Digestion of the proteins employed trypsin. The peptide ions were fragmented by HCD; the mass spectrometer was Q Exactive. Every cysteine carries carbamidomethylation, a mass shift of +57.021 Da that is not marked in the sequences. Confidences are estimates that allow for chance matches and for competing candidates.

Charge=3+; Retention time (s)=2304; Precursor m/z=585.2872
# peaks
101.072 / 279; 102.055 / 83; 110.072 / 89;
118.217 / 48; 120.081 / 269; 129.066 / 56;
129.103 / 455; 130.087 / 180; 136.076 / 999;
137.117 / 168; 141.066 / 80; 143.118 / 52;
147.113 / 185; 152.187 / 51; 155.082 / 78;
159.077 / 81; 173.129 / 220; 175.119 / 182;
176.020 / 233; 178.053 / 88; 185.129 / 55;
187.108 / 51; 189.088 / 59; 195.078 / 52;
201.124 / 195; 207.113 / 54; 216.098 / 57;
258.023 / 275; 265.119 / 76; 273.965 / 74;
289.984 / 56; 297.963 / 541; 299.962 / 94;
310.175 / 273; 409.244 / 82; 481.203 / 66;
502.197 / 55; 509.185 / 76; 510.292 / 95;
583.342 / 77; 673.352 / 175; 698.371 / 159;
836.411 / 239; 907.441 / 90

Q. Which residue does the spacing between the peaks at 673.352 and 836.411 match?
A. The observed gap, 163.059, agrees with the residue mass of tyrosine (Y), 163.063.

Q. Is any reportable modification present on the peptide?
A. Modified: yes (oxidation on M2).

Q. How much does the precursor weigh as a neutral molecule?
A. 1752.840 Da, obtained as 3 × (m/z − 1.00728).

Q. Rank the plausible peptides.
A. QM(ox)KDISQAYYTVYK
Assignment confidence: 99%

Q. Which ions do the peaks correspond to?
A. a1 101.072; y1-H2O 129.103; y1-NH3 130.087; immonium Y 136.076; y1 147.113; y2 310.175; y3 409.244; b4-NH3 502.197; y4 510.292; y5 673.352; y6 836.411; y7 907.441

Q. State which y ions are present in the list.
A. y1, y2, y3, y4, y5, y6 and y7.